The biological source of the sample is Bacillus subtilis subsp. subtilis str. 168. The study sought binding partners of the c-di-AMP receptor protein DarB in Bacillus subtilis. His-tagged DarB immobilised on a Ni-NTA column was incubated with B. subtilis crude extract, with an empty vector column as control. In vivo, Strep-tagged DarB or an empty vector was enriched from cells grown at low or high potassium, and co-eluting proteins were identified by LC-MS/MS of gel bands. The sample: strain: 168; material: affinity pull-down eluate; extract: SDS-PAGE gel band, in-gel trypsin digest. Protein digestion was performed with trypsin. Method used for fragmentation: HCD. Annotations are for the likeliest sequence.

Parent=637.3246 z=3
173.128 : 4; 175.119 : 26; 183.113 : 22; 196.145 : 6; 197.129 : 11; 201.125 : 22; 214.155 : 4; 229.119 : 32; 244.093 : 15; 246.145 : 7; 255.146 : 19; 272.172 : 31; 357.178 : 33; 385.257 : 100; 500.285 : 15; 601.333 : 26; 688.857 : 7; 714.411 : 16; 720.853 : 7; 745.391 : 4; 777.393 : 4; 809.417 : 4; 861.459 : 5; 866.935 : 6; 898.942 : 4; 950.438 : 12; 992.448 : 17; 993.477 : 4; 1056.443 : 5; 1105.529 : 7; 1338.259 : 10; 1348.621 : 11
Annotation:
175.119	y_1 +R
272.172	y_2 +P
385.257	y_3 +I
500.285	y_4 +D
601.333	y_5 +T
714.411	y_6 +L
861.459	y_7 +M(+15.99)
720.853	y_12(2+)
777.393	y_13(2+) +I
898.942	y_15(2+) +DQ
229.119	b_2 +LD
357.178	b_3 +Q
950.438	b_8
255.146	y_2-17
688.857	y_12-64(2+)
201.125	a_2
244.093	int. DQ
First choice: LDQITVEEVM(+15.99)LTDIPR, carrying a sodium ion in place of a proton (+21.982 Da) at an undetermined site - fairly high
Observed mass: 1908.952 Da